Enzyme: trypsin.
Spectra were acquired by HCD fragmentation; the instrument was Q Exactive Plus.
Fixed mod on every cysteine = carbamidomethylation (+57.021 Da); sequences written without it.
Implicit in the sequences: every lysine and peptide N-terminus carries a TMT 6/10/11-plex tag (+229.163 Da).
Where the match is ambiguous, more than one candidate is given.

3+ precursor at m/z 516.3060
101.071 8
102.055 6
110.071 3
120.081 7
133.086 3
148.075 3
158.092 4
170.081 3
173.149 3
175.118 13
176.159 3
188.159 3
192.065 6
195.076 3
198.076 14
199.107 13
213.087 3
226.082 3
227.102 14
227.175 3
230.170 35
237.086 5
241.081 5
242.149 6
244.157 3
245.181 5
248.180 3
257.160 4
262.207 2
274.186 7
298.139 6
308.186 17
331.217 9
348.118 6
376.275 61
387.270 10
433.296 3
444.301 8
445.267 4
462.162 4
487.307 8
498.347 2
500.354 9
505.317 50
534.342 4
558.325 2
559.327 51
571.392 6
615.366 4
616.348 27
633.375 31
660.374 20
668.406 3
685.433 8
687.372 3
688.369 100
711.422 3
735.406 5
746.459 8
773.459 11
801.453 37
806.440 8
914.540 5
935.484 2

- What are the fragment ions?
  - y1, 376.275
- y2, 505.317
- y3, 633.375
- y4, 746.459
- b1, 331.217
- b2, 444.301
- b3, 559.327
- b4, 688.369
- b5, 801.453
- b6, 914.540
- y2-18, 487.307
- y2-18^2, 244.157
- y3-18, 615.366
- y3-17, 616.348
- y3-18^2, 308.186
- a4, 660.374
- a5, 773.459
- internal IL, 227.175
- internal LQ, 242.149
- imm. Q, 101.071
- imm. E, 102.055
- tag ion, 230.170

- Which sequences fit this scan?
  TLDEILQEK (near certain, 99%)

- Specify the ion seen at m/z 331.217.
  The peak at m/z 331.217 comes from b1, that is, the first residue (T), charge 1+.

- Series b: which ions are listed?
  b1, b2, b3, b4, b5 and b6.

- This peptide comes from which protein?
  Cyclin-dependent kinase 11B (Cdk11b, P24788), residues 12 to 20; it is shared, with other genes numbering 1.